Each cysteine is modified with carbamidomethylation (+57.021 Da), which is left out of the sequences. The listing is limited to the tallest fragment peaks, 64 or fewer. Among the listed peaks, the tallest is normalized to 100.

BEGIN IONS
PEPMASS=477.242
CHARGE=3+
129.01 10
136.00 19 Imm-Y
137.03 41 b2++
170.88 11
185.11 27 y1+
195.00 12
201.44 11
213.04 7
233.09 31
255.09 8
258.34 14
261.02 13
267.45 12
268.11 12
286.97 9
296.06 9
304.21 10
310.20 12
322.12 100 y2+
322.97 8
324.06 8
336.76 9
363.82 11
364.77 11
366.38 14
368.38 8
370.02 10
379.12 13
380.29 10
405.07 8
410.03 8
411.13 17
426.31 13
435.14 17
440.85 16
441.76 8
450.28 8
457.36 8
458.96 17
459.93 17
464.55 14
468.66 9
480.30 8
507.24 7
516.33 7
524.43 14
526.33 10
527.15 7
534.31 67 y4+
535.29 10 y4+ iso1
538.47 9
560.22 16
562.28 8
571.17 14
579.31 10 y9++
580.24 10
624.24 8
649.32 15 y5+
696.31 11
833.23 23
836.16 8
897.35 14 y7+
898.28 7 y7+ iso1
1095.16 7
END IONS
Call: K(+8)K(+8)PYTM(ox)DPDHR(+10), secure
PTMs: a heavy SILAC label on K1, a heavy SILAC label on K2, oxidation on M6 and a heavy SILAC label on R11
Calculated monoisotopic mass: 1428.7030 Da
Explained intensity: 34%
Source protein: AP-3 complex subunit beta-1 (AP3B1, O00203)
Taxon: Homo sapiens
Precursor neutral mass: 1428.704 Da

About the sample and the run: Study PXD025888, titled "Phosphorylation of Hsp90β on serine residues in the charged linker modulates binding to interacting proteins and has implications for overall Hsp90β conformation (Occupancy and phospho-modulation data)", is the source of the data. Organism of origin: Homo sapiens. The experiment used Orbitrap Fusion as its mass spectrometer. Expect fragment mass errors of up to 0.5 m/z.